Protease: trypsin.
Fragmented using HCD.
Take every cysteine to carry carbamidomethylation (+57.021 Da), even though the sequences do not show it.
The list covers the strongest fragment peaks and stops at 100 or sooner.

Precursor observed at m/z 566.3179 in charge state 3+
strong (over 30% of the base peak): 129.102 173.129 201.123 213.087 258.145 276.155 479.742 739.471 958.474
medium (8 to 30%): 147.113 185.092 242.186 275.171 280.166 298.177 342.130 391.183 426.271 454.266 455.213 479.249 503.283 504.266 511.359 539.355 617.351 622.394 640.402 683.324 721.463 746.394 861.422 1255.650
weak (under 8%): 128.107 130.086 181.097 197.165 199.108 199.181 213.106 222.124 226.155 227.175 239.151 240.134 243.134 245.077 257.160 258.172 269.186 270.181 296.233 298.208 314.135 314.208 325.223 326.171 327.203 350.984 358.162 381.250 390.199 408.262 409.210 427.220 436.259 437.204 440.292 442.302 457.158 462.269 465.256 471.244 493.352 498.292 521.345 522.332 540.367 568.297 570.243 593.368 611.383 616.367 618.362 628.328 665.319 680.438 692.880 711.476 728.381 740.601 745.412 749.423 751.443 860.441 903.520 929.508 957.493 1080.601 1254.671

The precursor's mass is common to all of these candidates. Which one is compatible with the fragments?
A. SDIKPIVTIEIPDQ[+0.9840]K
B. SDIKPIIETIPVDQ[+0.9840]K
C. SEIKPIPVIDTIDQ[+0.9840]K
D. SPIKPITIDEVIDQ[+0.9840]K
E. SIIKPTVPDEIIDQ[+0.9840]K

E
Counting the matched b and y ions gives 3 for A, 3 for B, 4 for C, 7 for D and 19 for E.

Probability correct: 0.99
Fragment ions: 147.113 -> y1 +K | 276.155 -> y2 +Q[+0.9840] | 391.183 -> y3 +D | 504.266 -> y4 +I | 617.351 -> y5 +I | 746.394 -> y6 +E | 861.422 -> y7 +D | 958.474 -> y8 +P | 479.742 -> y8++ | 1255.650 -> y11 +PTV | 628.328 -> y11++ | 201.123 -> b2 +SI | 314.208 -> b3 +I | 442.302 -> b4 +K | 539.355 -> b5 +P | 270.181 -> b5++ | 640.402 -> b6 +T | 739.471 -> b7 +V | 1080.601 -> b10 +PDE | 129.102 -> y1-H2O | 130.086 -> y1-NH3 | 258.145 -> y2-H2O | 728.381 -> y6-H2O | 521.345 -> b5-H2O | 522.332 -> b5-NH3 | 622.394 -> b6-H2O | 721.463 -> b7-H2O | 173.129 -> a2 | 511.359 -> a5 | 711.476 -> a7 | 181.097 -> int. PT-H2O | 185.092 -> int. PD-CO | 199.108 -> int. PT | 199.181 -> int. II-CO | 213.087 -> int. PD | 226.155 -> int. KP | 227.175 -> int. II | 242.186 -> int. IK | 243.134 -> int. EI | 245.077 -> int. DE | 280.166 -> int. PTV-H2O | 298.177 -> int. PTV | 327.203 -> int. KPT | 342.130 -> int. PDE | 358.162 -> int. DEI | 426.271 -> int. KPTV | 455.213 -> int. PDEI | 471.244 -> int. DEII | 568.297 -> int. PDEII | 683.324 -> int. PDEIID